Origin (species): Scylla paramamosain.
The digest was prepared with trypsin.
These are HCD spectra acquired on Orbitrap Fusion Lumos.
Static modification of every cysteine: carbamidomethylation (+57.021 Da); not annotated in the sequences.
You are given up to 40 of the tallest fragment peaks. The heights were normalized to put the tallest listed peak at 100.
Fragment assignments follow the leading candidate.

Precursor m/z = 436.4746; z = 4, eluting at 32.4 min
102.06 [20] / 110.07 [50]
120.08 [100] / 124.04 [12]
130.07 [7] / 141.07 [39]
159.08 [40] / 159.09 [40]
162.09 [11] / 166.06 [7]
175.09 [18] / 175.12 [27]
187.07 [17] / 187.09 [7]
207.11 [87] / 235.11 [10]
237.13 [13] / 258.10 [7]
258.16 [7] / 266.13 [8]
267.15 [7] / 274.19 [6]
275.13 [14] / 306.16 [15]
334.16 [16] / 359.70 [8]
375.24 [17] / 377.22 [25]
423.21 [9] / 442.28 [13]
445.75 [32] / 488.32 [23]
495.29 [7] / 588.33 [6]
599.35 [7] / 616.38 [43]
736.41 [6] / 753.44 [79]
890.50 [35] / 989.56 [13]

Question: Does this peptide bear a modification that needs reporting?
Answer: No, none.

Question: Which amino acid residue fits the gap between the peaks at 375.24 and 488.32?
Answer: Peak-to-peak difference 113.08; matches leucine or isoleucine (L/I), residue mass 113.08.

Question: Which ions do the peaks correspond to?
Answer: immonium F (120.08), SF-CO internal (207.11), y6+ (753.44), immonium H (110.07), y5+ (616.38), immonium W (159.09), a2+ (159.08), y7+ (890.50), y7++ (445.75), y1+ (175.12), y6++ (377.22), y4+ (488.32), immonium E (102.06), b2+ (187.07), y3+ (375.24), FW internal (334.16), FW-CO internal (306.16), HH internal (275.13), VH internal (237.13), y8+ (989.56), SF internal (235.11), WVH internal (423.21), HQ internal (266.13), y8++ (495.29), y5-NH3+ (599.35), y6-NH3+ (736.41), y9++ (588.33), y2+ (274.19)

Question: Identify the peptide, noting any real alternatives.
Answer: GESFFWVHHQLTVR 99%

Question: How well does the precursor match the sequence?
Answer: The calculated m/z equals 436.4745; accordingly, the error equals +0.2 ppm.

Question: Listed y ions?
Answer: y1, y2, y3, y4, y5, y6, y7, y8 and y9.

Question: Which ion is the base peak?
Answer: Identity of m/z 120.08: immonium F - the immonium ion of phenylalanine.